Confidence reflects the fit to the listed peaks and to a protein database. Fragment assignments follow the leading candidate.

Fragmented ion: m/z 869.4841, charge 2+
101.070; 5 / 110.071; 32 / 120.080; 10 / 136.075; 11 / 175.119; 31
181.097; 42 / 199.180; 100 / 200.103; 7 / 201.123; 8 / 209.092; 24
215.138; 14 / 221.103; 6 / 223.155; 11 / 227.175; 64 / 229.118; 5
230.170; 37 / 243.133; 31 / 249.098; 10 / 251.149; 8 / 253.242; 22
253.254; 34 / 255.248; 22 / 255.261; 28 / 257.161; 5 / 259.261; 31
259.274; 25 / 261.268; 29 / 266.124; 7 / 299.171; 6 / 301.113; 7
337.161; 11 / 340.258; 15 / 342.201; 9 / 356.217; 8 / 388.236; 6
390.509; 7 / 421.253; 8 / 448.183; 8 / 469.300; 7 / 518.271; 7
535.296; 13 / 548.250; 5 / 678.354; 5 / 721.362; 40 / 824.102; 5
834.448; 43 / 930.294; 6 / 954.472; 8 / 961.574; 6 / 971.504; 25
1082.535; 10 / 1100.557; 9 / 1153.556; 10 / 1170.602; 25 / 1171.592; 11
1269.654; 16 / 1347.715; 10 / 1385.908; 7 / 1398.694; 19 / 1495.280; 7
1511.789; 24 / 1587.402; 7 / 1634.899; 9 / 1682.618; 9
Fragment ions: {"y1 +R": 175.12, "y3 +FV": 421.25, "y4 +N": 535.30, "y6 +GE": 721.36, "y7 +L": 834.45, "y8 +H": 971.50, "y10 +AQ": 1170.60, "y11 +V": 1269.65, "y12 +E": 1398.69, "y13 +L": 1511.79, "b2 +LI": 227.18, "b3 +L": 340.26, "b4 +E": 469.30, "y2-17": 257.16, "y4-17": 518.27, "y8-17": 954.47, "y9-17": 1082.54, "y10-17": 1153.56, "a2": 199.18, "int(AQ)": 200.10, "int(EV-28)": 201.12, "int(LE-28)": 215.14, "int(HL-28)": 223.16, "int(EV)": 229.12, "int(LE)": 243.13, "int(HL)": 251.15, "int(QH)": 266.12, "int(VAQ)": 299.17, "int(GEN)": 301.11, "int(AQH)": 337.16, "int(LEV)": 342.20, "int(ILE)": 356.22, "int(GENF)": 448.18, "imm(Q)": 101.07, "imm(H)": 110.07, "imm(F)": 120.08}
Likeliest peptide: LILEVAQHLGENFVR (99%)
Formula: C79H128N22O22 | Calculated mass: 1736.9574 Da | Precursor mass error: -2.1 ppm | From protein: ATP synthase subunit beta (MGAL_10B034457, A0A8B6H7T7) | Organism: Mytilus galloprovincialis | Neutral mass: 1736.954 Da

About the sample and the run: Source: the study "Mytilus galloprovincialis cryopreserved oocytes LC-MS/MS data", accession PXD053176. Organism: Mytilus galloprovincialis. Recorded for this sample: material: oocytes; multiplexed conditions: seawater control, DMSO 1.5 M, ethylene glycol 1.5 M, each cryoprotectant with flash freezing or monitored slow freezing; fraction: 5. Proteins were cut into peptides with trypsin. The measurements were made on LTQ Orbitrap Elite.